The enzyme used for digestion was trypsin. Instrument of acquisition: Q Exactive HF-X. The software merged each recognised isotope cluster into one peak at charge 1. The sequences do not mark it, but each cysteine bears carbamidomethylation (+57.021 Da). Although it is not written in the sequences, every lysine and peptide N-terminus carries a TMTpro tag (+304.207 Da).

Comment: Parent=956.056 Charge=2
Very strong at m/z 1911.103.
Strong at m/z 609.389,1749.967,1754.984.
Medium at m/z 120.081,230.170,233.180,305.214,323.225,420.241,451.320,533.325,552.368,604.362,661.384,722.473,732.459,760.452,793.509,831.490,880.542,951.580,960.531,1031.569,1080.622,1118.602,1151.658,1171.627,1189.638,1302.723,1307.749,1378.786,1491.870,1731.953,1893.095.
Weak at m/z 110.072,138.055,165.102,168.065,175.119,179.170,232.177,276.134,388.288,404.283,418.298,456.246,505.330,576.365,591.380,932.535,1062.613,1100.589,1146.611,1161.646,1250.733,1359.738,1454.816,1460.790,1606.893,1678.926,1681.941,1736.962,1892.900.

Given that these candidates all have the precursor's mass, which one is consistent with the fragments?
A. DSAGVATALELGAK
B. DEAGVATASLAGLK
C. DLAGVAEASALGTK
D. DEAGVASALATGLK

Best fit: C
The counts of b and y ions that match are 4 for A, 4 for B, 26 for C and 8 for D.

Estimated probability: 99%
Peak assignments:
* 451.320 = y1
* 552.368 = y2
* 609.389 = y3
* 722.473 = y4
* 793.509 = y5
* 880.542 = y6
* 951.580 = y7
* 1080.622 = y8
* 1151.658 = y9
* 1250.733 = y10
* 1307.749 = y11
* 1378.786 = y12
* 1491.870 = y13
* 420.241 = b1
* 533.325 = b2
* 604.362 = b3
* 661.384 = b4
* 760.452 = b5
* 831.490 = b6
* 960.531 = b7
* 1031.569 = b8
* 1118.602 = b9
* 1189.638 = b10
* 1302.723 = b11
* 1359.738 = b12
* 1460.790 = b13
* 591.380 = y3-H2O
* 1062.613 = y8-H2O
* 1100.589 = b9-H2O
* 1171.627 = b10-H2O
* 505.330 = a2
* 576.365 = a3
* 732.459 = a5
* 932.535 = a7
* 1161.646 = a10
* 1911.103 = prec
* 305.214 = cleaved tag